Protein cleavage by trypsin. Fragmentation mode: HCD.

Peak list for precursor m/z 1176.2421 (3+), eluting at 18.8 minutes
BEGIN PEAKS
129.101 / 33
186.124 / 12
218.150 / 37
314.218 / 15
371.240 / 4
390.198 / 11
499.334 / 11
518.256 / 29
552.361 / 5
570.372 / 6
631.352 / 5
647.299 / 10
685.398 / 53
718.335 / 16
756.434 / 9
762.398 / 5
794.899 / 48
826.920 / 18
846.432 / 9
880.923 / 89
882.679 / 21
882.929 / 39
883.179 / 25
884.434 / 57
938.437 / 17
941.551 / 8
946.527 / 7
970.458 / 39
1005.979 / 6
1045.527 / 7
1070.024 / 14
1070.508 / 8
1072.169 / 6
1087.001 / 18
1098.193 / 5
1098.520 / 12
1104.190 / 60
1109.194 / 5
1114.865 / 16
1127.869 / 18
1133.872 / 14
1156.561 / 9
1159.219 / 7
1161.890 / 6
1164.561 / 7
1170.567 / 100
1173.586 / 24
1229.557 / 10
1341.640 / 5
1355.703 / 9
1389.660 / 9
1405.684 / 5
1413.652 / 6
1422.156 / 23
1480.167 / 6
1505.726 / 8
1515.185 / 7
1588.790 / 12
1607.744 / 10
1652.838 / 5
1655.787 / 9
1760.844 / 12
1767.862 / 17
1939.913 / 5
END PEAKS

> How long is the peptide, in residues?
36 residues in total.

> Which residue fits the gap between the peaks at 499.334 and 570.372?
The gap comes to 71.038. The residue that fits is alanine (A), residue mass 71.037.

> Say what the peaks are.
y2: 218.150
y4: 390.198
y6: 518.256
y7: 647.299
y8: 718.335
y9: 846.432
y11: 1045.527
y12: 1173.586
y14: 1389.660
y16: 1588.790
y16(2+): 794.899
y18: 1760.844
y18(2+): 880.923
b2: 186.124
b3: 314.218
b4: 371.240
b5: 499.334
b6: 570.372
b7: 685.398
b8: 756.434
b10: 941.551
b14: 1355.703
b16(2+): 762.398
b17: 1652.838
b17(2+): 826.920
y1-H2O: 129.101
y12-NH3: 1156.561
b6-H2O: 552.361
precursor-NH3(3+): 1170.567

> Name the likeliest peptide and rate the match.
GKKGKADAGKEGNNPAENGDAKTDQAQKAEGAGDAK
Match confidence: confident